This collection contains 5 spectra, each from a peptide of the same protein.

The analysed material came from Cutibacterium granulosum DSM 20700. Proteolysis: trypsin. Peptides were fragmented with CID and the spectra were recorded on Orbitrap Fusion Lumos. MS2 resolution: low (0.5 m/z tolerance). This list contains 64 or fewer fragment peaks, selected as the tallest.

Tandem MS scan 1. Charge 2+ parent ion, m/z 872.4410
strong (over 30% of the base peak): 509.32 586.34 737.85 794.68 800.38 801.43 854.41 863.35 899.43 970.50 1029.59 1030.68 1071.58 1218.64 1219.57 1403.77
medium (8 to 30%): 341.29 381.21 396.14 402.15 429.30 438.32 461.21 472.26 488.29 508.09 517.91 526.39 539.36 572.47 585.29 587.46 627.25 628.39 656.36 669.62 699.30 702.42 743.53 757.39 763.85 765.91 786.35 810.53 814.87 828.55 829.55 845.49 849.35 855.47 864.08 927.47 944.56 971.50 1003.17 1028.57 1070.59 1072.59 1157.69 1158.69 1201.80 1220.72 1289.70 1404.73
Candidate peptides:
1. GVLANAFTAVTC[+57.0215]GTSFK - 99%
Interpreted peaks: 341.29 [b4], 381.21 [y3], 438.32 [b5-NH3], 509.32 [b6-NH3], 526.39 [b6], 539.36 [y5], 656.36 [b7-NH3], 699.30 [y6], 702.42 [y13++], 737.85 [y14++], 757.39 [b8-NH3], 794.68 [y15++], 800.38 [y7], 801.43 [y7 M+1], 828.55 [b9-NH3], 829.55 [b9-NH3 M+1], 845.49 [b9], 863.35 [p-H2O++], 899.43 [y8], 927.47 [b10-NH3], 944.56 [b10], 970.50 [y9], 971.50 [y9 M+1], 1028.57 [b11-NH3], 1071.58 [y10], 1072.59 [y10 M+1], 1218.64 [y11], 1219.57 [y11 M+1], 1289.70 [y12], 1403.77 [y13], 1404.73 [y13 M+1]

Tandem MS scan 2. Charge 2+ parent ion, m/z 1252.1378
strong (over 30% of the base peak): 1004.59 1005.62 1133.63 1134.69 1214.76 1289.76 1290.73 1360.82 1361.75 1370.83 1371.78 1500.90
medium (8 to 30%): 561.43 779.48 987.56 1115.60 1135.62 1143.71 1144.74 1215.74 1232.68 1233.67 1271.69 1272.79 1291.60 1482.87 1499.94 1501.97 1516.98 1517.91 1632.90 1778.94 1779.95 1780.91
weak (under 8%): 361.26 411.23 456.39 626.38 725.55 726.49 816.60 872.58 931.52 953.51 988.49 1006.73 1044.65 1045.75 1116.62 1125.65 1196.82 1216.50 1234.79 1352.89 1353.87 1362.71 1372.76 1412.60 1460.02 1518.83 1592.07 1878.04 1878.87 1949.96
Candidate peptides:
1. VLDGAVAVFDGVAGVEPQSMTVWR - 99%
Interpreted peaks: 361.26 [y2], 456.39 [b5], 561.43 [y4], 626.38 [b7], 725.55 [b8], 779.48 [y6], 816.60 [y15++], 872.58 [b9], 987.56 [b10 or y8-NH3], 1004.59 [y8], 1005.62 [y8 M+1], 1044.65 [b11], 1115.60 [y9-H2O], 1125.65 [b12-H2O], 1133.63 [y9], 1134.69 [y9 M+1], 1143.71 [b12], 1144.74 [b12 M+1], 1196.82 [b13-H2O], 1214.76 [b13], 1215.74 [b13 M+1], 1232.68 [y10], 1233.67 [y10 M+1], 1271.69 [b14 or y11-H2O], 1272.79 [y11-NH3], 1289.76 [y11], 1352.89 [b15-H2O], 1353.87 [b15-H2O M+1], 1360.82 [y12], 1361.75 [y12 M+1], 1370.83 [b15], 1371.78 [b15 M+1], 1482.87 [b16-NH3], 1499.94 [b16], 1500.90 [b16 M+1], 1516.98 [y14], 1517.91 [y14 M+1], 1778.94 [y16], 1878.04 [y17], 1878.87 [y17 M+1]

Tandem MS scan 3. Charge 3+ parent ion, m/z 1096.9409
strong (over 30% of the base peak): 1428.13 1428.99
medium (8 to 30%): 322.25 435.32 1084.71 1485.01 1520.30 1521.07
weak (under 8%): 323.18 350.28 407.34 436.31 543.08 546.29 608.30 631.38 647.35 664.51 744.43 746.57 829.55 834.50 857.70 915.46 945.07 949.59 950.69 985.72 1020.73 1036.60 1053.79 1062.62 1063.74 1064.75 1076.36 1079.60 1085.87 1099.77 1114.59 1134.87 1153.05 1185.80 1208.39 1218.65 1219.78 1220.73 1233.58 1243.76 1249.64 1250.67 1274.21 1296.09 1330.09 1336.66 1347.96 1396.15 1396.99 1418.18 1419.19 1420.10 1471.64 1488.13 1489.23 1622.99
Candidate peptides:
1. LHAIPVLLQLPVGAEDKFEGVIDLIEM[+15.9949]NAK - 99%
Interpreted peaks: 322.25 [b3], 407.34 [a4], 435.32 [b4], 436.31 [b4 M+1], 608.30 [y5], 631.38 [b6], 744.43 [b7], 834.50 [y7], 857.70 [b8], 949.59 [y8], 985.72 [b9], 1062.62 [y9], 1218.65 [y11], 1219.78 [y11 M+1], 1428.13 [y26++], 1520.30 [y28++], 1622.99 [y14]

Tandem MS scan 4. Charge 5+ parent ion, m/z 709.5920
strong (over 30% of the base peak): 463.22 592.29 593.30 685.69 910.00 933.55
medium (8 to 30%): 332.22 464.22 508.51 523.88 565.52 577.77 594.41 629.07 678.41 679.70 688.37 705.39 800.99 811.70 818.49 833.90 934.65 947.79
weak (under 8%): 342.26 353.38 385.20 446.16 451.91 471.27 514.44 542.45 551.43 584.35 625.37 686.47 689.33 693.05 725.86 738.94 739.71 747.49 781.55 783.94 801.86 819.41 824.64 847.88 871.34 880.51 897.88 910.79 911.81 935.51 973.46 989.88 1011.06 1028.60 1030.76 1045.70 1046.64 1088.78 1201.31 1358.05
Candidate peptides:
1. DRLHAIPVLLQLPVGAEDKFEGVIDLIEMNAK - 99%
Interpreted peaks: 332.22 [y3], 385.20 [b3], 451.91 [b8++], 463.22 [y4], 464.22 [y4 M+1], 508.51 [b9++], 523.88 [y9++], 592.29 [y5], 629.07 [b11++], 678.41 [a6], 685.69 [b12++], 688.37 [b6-H2O or y6-NH3], 705.39 [y6], 818.49 [y7], 819.41 [y7 M+1], 910.00 [b25+++], 933.55 [y8], 934.65 [y8 M+1], 1028.60 [y9-H2O], 1046.64 [y9]

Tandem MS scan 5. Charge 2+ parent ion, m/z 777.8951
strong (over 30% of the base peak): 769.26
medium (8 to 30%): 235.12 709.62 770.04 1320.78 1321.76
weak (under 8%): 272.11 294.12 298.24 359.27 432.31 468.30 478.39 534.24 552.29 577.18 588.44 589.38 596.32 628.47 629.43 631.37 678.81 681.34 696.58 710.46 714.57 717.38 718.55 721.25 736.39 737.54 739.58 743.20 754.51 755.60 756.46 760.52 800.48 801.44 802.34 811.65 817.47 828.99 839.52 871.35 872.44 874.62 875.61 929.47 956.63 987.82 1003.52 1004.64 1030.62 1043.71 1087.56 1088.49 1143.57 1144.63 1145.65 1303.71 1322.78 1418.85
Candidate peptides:
1. HPSDDEPLSVLAFK - 99%
Interpreted peaks: 235.12 [b2], 478.39 [y4], 534.24 [b5-H2O], 552.29 [b5], 681.34 [b6], 709.62 [y13++], 769.26 [p-H2O++], 874.62 [y8], 875.61 [y8 M+1], 1003.52 [y9], 1303.71 [y12-NH3], 1320.78 [y12]

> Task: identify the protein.
Elongation factor G (fusA, A0A9X5LUN3).

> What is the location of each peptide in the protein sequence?
VLDGAVAVFDGVAGVEPQSMTVWR (97-120), DRLHAIPVLLQLPVGAEDKFEGVIDLIEMNAK (152-183), LHAIPVLLQLPVGAEDKFEGVIDLIEMNAK (154-183), GVLANAFTAVTCGTSFK (249-265), HPSDDEPLSVLAFK (304-317).

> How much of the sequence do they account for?
12% of the sequence (87 out of 697 residues).